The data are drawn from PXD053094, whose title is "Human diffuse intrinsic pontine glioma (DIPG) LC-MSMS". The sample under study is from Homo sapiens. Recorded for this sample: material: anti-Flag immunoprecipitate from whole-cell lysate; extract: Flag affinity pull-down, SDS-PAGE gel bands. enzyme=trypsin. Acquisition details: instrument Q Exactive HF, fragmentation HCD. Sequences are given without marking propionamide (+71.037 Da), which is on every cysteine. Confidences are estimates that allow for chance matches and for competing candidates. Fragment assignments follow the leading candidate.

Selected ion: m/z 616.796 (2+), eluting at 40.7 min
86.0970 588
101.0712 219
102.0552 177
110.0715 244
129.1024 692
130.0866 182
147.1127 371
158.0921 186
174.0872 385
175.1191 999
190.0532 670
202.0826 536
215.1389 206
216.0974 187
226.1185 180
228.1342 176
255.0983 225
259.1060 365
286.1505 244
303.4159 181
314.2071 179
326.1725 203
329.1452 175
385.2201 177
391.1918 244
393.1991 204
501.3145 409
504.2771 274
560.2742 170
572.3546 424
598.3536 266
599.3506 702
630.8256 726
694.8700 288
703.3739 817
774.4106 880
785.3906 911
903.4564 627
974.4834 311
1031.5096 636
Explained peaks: {"175.1191": "y1 +R", "391.1918": "y3 +SE", "504.2771": "y4 +L", "703.3739": "y6 +AQ", "774.4106": "y7 +A", "903.4564": "y8 +E", "974.4834": "y9 +A", "1031.5096": "y10 +G", "202.0826": "b2 +NS", "259.1060": "b3 +G", "158.0921": "y1-17", "286.1505": "y2-18", "174.0872": "a2", "216.0974": "int SGA", "329.1452": "int GAEA", "86.0970": "imm L/I", "101.0712": "imm Q", "102.0552": "imm E"}
Best candidate: NSGAEAAQLSER, probability 99%
Modifications: none; Formula: C48H81N17O21; Bond coverage: 8 of 11; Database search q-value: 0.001; Neutral mass: 1231.577 Da; Order taken from the database: N1-S2, A7-Q8, S10-E11